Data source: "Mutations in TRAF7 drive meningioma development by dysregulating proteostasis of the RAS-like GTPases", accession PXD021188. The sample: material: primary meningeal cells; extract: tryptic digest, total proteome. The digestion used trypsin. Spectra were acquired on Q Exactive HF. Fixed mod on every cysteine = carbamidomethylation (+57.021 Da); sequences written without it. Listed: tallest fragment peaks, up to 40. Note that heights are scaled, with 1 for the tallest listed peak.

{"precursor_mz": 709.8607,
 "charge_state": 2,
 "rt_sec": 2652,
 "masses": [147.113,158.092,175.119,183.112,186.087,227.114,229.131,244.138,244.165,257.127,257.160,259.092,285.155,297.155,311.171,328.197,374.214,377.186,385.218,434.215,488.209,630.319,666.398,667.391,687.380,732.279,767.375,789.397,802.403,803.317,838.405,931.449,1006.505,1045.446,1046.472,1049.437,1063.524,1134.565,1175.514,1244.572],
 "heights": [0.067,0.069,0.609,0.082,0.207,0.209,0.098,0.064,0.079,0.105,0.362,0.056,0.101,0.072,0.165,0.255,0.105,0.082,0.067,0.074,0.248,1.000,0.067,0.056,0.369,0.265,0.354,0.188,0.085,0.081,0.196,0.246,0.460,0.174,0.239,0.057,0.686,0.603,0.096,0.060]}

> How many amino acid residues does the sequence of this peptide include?
16 residues long.

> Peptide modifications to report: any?
No, there is none to report.

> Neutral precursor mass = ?
With 1.00728 as the proton mass, (m/z − 1.00728) × 2 = 1417.707 Da.

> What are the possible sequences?
GAGVAGPAAHPGVSDR (prob. 99%)

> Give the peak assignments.
a_3+ (158.092), y_1+ (175.119), b_3+ (186.087), a_4+ (257.160), b_4+ (285.155), internal-AGPA (297.155), y_6+ (630.319), y_7+ (767.375), b_10+ (789.397), y_10+ (1006.505), y_11+ (1063.524), y_12+ (1134.565)

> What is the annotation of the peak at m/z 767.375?
m/z 767.375 represents y_7+, namely the last 7 residues (HPGVSDR), charge 1+.

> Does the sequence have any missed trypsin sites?
The peptide contains none.

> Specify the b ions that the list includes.
b3, b4 and b10.

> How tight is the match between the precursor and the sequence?
theoretical_mz=709.8604; error=+0.4 ppm.